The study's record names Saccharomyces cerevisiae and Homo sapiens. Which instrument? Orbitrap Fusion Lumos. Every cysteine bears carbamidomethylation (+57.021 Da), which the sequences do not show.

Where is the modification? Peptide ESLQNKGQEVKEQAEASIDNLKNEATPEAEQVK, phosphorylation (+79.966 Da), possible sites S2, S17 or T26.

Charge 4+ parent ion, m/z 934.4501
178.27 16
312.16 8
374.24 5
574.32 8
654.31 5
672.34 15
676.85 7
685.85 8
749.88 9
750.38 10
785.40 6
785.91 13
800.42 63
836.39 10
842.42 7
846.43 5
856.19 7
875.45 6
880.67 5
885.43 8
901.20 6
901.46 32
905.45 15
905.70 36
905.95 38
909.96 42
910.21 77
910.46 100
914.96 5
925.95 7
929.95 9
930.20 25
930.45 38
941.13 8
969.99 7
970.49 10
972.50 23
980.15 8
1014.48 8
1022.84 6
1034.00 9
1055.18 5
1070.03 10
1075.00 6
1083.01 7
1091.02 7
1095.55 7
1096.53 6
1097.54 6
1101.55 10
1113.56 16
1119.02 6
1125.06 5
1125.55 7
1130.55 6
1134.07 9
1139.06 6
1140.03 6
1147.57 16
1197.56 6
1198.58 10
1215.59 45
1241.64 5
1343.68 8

S17, not T26, is consistent with y8 at 901.46, y9 at 972.50 and y11 at 1215.59. Ion(s) b13²⁺ at 749.88, b9 at 1014.48 and b10 at 1113.56: match for S17, no match for S2. ESLQNKGQEVKEQAEAS(+79.97)IDNLKNEATPEAEQVK, modified at S17.

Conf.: very high, 99%
Annotated peaks: 312.16 b3-H2O, 374.24 y3, 574.32 y5, 654.31 internal PEAEQV, 672.34 y12²⁺, 676.85 b12-H2O²⁺, 685.85 b12²⁺, 749.88 b13²⁺, 750.38 b13²⁺ M+1, 785.40 b14²⁺, 785.91 y14²⁺, 800.42 y7, 901.46 y8, 909.96 precursor-H3PO4⁴⁺, 910.21 precursor-H3PO4⁴⁺ M+1, 910.46 precursor-H3PO4⁴⁺ M+2, 929.95 precursor-H2O⁴⁺, 930.20 precursor-NH3⁴⁺, 930.45 precursor-NH3⁴⁺ M+1, 969.99 y18-H3PO4²⁺, 970.49 y18-H3PO4²⁺ M+1, 972.50 y9, 1014.48 b9, 1034.00 b19-H3PO4²⁺, 1055.18 y28³⁺, 1070.03 y20-H3PO4²⁺, 1075.00 y19-NH3²⁺, 1091.02 b20-H3PO4²⁺, 1095.55 b10-H2O, 1096.53 b10-NH3, 1097.54 b10-NH3 M+1, 1101.55 y10, 1113.56 b10, 1119.02 y20²⁺, 1134.07 y21-H3PO4²⁺, 1147.57 b21-H3PO4²⁺, 1197.56 y11-H2O, 1215.59 y11, 1241.64 b11, 1343.68 y12